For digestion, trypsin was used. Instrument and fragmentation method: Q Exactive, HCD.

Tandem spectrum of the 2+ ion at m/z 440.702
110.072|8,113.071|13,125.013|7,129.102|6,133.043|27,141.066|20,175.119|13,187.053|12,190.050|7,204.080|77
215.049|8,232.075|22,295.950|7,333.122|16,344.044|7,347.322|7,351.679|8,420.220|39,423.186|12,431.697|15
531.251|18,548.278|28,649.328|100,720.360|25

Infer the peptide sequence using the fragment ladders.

The uncharged mass of the precursor at m/z 440.702 (2+) is 879.389 Da.

y series, C-terminal end first, starting from the mass of water plus a proton (19.018):
y1 175.119: +156.101 = R
y ion 420.220: +245.101 = possibly M + N
y ion 548.278: +128.058 = Q
y ion 649.328: +101.050 = T
y ion 720.360: +71.032 = A
Difference between MH+ and the last y ion: 160.04 = C(+57.02)

b series, N-terminal residue first, counted from a proton (1.007):
b2 232.075: +231.068 = possibly A + C(+57.02)
b3 333.122: +101.047 = T

From these steps alone: C(cam)ATQ[245.101 Da]R.

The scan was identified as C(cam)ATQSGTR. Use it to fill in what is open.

SGT weighs 245.101, for the gap of 245.101.
The whole peptide comes to 879.387 Da, against 879.389 measured.

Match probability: 0.99
Labelled peaks:
133.043 a(1)
175.119 y(1)
204.080 a(2)
232.075 b(2)
333.122 b(3)
351.679 y(7)-H2O++
420.220 y(4)
431.697 precursor-H2O++
531.251 y(5)-NH3
548.278 y(5)
649.328 y(6)
720.360 y(7)